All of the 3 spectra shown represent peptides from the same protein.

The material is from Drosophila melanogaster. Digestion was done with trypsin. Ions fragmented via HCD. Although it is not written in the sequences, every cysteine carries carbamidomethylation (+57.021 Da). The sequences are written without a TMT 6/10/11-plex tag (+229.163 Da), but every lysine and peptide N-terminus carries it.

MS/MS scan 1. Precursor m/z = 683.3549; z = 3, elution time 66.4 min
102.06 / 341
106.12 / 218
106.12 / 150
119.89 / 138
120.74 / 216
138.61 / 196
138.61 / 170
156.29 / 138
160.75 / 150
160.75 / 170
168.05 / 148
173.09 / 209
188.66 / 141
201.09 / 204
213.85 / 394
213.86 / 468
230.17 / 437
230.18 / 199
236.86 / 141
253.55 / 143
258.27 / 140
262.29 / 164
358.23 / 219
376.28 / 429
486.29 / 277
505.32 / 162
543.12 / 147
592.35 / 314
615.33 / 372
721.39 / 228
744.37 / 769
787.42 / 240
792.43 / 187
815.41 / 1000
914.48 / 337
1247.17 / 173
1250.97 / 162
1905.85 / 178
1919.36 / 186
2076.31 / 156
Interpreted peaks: immonium E 102.06, internal EA-CO 173.09, internal EA 201.09, tag ion 230.17, b1 358.23, y1 376.28, b2 486.29, y2 505.32, y3 592.35, b3 615.33, y4 721.39, b4 744.37, a5 787.42, y5 792.43, b5 815.41, b6 914.48
Possible peptides:
- QQEEAVAAAEAESEK [almost certain, 99%]

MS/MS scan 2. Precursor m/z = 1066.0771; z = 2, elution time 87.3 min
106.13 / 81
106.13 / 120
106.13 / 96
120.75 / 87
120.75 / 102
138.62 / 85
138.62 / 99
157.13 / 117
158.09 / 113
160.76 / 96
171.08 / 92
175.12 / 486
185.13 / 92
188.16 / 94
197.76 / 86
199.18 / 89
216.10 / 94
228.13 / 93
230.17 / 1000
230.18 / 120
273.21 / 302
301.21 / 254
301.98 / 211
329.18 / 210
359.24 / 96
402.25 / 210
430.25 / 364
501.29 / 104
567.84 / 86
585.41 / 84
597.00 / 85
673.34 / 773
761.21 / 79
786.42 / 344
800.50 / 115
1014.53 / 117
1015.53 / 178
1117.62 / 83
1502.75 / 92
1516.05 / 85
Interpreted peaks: internal IA-CO 157.13, y1-NH3 158.09, y1 175.12, internal IA 185.13, internal TN 216.10, internal NL 228.13, tag ion 230.17, a1 273.21, b1 301.21, internal TNL 329.18, y3 359.24, a2 402.25, b2 430.25, b3 501.29, y5 585.41, b5 673.34, b6 786.42, y7 800.50, b8 1014.53, y10 1117.62
Possible peptides:
- AEAGDIIDSTETNLIALR [almost certain, 99%]

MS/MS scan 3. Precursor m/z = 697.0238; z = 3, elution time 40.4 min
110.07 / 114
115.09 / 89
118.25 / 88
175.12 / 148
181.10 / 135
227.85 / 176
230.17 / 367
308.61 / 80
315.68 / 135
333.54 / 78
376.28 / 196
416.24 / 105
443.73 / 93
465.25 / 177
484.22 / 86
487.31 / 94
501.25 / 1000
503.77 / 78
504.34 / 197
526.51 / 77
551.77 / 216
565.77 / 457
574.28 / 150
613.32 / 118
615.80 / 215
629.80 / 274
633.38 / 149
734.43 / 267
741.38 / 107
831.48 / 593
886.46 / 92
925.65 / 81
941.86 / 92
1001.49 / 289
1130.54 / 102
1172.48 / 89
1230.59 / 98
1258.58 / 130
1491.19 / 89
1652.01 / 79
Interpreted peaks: tag ion 230.17, b3++ 315.68, y1 376.28, y5++ 416.24, b6++ 443.73, b7++ 501.25, y2 504.34, b8++ 565.77, b3-NH3 613.32, b9++ 629.80, y3 633.38, y4 734.43, b5-NH3 741.38, y5 831.48, b6 886.46, b7 1001.49, b8 1130.54, a9 1230.59, b9 1258.58
Possible peptides:
- ERDAGQDEQPTEQK [almost certain, 99%]

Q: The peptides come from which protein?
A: Pre-mRNA-splicing factor CWC22 homolog (ncm, Q9VJ87).

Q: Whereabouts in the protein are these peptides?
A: ERDAGQDEQPTEQK (68-81), QQEEAVAAAEAESEK (104-118), AEAGDIIDSTETNLIALR (695-712).

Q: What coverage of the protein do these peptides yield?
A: Covered: 47 of 1330 residues = 4%.